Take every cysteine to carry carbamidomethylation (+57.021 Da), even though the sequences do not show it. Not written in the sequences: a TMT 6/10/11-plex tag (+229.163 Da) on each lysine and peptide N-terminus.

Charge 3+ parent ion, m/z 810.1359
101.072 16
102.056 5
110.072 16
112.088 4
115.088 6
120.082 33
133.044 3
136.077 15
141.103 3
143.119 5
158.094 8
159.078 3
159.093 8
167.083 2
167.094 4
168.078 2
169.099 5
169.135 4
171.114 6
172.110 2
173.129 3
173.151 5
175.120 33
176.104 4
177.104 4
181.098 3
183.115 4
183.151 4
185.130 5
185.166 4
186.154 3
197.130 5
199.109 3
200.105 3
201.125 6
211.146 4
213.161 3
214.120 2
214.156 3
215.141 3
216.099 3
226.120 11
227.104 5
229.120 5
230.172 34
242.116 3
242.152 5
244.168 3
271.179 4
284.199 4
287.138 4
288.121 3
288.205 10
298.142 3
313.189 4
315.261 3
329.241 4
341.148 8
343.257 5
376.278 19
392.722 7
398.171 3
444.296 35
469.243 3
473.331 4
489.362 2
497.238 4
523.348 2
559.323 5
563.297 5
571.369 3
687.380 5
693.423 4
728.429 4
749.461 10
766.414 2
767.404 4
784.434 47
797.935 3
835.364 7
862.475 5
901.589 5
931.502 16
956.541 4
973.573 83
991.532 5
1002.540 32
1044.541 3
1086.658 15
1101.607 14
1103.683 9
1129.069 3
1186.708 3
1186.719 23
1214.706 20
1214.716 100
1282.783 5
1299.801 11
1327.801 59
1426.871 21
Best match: VRPYLDLQLVAFPQDGVLR - 0.99
PTMs: only the fixed ones
Elemental formula: C110[13C]4H183N28[15N]O29
Calculated mass: 2427.3841 Da
Error: +0.7 ppm
Bonds covered: 13 of 18
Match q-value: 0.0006
Source protein: Cytosine deaminase (codA, Q0K0U6)
Protein positions: 139-157
Species: Cupriavidus necator
Measured neutral mass: 2427.386 Da
Peaks accounted for: 101.072 Imm-Q; 112.088 Imm-R-17; 120.082 Imm-F; 136.077 Imm-Y; 143.119 int(VA-28); 158.094 y1-17; 171.114 int(VA); 175.120 y1; 185.166 int(LV-28); 201.125 int(LD-28); 213.161 int(LV); 214.156 int(LQ-28); 226.120 int(PQ); 229.120 int(LD); 230.172 tag ion; 242.152 int(LQ); 271.179 y2-17; 284.199 int(LVA); 288.205 y2; 329.241 b1; 341.148 int(PQD); 392.722 y7^2; 398.171 int(PQDG); 444.296 y4; 497.238 int(PQDGV); 559.323 y5; 687.380 y6; 728.429 y13^2; 749.461 b11^2; 767.404 y7-17; 784.434 y7; 931.502 y8; 956.541 b6-17; 973.573 b6; 1002.540 y9; 1086.658 b7; 1101.607 y10; 1186.719 a8; 1214.706 b8; 1299.801 a9; 1327.801 b9; 1426.871 b10

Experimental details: Sample species: Cupriavidus necator H16. The sample: strain: H16; material: cells. Digest: trypsin. The mass spectrometer used for acquisition was Q Exactive. Fragments with a clear isotope pattern were recalculated as singly charged ions.